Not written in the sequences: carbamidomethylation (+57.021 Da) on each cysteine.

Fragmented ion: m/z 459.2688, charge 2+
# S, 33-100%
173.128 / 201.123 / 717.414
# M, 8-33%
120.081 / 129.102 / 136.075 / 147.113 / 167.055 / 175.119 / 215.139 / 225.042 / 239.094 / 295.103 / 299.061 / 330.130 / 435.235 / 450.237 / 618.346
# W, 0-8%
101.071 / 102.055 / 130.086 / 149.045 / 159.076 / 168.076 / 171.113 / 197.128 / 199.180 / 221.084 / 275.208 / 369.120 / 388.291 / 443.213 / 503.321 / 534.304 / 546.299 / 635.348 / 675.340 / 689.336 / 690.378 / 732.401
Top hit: TVVDDLKK
Match probability: 0.99
Other possibilities: nothing close
Mass error: +0.1 ppm
Explained intensity: 51%
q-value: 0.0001
Precursor neutral mass: 916.523 Da
Stretches of unproven order: T1-V2
Peak identities: {"y1-H2O": 129.102, "y1-NH3": 130.086, "y1": 147.113, "a2": 173.128, "b2": 201.123, "y2": 275.208, "internal-VDD": 330.130, "y3": 388.291, "internal-VDDL": 443.213, "y4": 503.321, "y5": 618.346, "y6": 717.414}
Probably mixed in: QGPTVYPR, charge 2, m/z 459.25; its peaks: y1 175.119, y3 435.235, y4 534.304, y5 635.348, y6 732.401

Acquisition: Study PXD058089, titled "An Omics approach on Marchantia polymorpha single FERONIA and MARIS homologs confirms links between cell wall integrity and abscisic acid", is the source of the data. The material is from Marchantia polymorpha. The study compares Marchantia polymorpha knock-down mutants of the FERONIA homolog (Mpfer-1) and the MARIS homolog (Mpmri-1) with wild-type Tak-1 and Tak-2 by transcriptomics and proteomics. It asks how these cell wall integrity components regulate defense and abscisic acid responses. Sample conditions: run type: fraction series; material: thallus with rhizoids; pooled conditions: Tak-1, Tak-2, Mpfer-1, Mpmri-1; extract: strong cation exchange fractionation; fraction: SCX fraction 7. The peptides come from proteins digested with trypsin. Instrument: Q Exactive Plus; fragmentation: HCD.